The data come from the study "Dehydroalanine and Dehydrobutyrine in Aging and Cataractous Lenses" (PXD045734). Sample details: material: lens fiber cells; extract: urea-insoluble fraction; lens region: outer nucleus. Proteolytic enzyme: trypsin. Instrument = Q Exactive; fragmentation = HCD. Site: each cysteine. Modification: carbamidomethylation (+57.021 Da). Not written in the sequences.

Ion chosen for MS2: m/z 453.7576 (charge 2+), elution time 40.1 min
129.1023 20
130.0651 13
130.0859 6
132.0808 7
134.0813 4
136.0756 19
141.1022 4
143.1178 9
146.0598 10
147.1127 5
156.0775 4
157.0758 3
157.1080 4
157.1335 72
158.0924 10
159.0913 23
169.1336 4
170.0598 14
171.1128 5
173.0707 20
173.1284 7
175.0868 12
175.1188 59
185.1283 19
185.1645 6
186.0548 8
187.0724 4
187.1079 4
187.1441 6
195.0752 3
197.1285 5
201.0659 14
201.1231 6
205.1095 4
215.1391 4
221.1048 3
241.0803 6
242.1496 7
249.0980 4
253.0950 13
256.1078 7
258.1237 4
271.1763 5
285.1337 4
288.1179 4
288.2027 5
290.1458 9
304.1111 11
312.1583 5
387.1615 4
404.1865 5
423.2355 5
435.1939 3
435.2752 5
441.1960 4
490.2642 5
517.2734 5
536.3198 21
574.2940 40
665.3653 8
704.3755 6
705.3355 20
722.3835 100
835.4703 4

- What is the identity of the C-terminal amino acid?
  Arginine, i.e. R.

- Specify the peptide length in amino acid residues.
  8 residues.

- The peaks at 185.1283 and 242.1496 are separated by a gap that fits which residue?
  With a residue mass of 57.0215, glycine (G) matches the gap of 57.0213.

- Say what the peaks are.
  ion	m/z
y1 +R	175.12
y2 +I	288.20
y3 +F	435.28
y4 +T	536.32
y5 +E	665.37
y6 +G	722.38
y7 +L	835.47
b2 +AL	185.13
b3 +G	242.15
y1-H2O	157.11
y1-NH3	158.09
y2-NH3	271.18
y6-H2O	704.38
a2	157.13
internal LG-CO	143.12
internal LG	171.11
internal GE	187.07
internal GET	288.12

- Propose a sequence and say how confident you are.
  ALGETFIR
Reliability: very strong
Not ruled out: none in contention

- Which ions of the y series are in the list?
  y1, y2, y3, y4, y5, y6 and y7.

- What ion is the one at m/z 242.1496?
  The peak at m/z 242.1496 comes from b3, that is, the first 3 residues (ALG), charge 1+.